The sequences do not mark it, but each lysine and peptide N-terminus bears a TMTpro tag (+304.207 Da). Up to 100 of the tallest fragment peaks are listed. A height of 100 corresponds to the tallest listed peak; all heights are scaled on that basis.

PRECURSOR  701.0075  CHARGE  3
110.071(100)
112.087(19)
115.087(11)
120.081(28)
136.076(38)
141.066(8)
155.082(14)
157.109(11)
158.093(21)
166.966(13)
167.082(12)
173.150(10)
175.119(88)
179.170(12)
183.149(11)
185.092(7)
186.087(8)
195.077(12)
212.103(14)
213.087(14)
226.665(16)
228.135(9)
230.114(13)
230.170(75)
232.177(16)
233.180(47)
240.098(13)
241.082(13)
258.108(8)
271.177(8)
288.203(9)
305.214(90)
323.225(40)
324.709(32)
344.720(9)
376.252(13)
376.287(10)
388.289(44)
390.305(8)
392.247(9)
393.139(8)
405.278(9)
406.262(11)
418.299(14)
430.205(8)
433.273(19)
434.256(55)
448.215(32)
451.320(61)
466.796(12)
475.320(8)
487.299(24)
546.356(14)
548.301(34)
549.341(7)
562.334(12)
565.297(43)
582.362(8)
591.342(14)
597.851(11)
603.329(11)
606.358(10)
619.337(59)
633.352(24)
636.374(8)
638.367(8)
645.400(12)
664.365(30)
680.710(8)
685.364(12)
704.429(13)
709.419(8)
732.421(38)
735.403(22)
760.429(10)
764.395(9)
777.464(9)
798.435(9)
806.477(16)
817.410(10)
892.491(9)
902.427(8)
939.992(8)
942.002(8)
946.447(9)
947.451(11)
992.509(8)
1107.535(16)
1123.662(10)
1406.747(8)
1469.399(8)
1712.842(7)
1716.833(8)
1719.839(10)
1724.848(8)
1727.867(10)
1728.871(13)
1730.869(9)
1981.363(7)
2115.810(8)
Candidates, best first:
  EMVATQQEM[Oxidation]MDAQLR, 55%
  EMVATQQEMM[Oxidation]DAQLR, 45%
Localization is not certain.
Protein match: NADH dehydrogenase [ubiquinone] 1 beta subcomplex subunit 7 (NDUFB7, P17568)
Measured neutral mass: 2100.001 Da
Fragment assignments under the best match:
112.087  R-NH3 immonium
157.109  y1-H2O
158.093  y1-NH3
175.119  y1
271.177  y2-NH3
288.203  y2
305.214  intact tag
406.262  a1
434.256  b1
487.299  y4
565.297  b2
636.374  a3
664.365  b3
735.403  b4

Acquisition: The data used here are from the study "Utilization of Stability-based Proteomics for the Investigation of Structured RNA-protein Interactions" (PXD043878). Origin (species): Homo sapiens. LNCaP nuclear lysates treated with RNA ligands; SPROX, TPP or triple helix pulldown; iFASP digestion, TMT 16-plex labelling, offline C18 cleanup; LC-MS/MS on Orbitrap Exploris 480. Sample details: strain: LNCaP; material: nuclear lysate. The enzyme used for digestion was trypsin. Fragmentation by HCD; spectra measured on Orbitrap Exploris 480.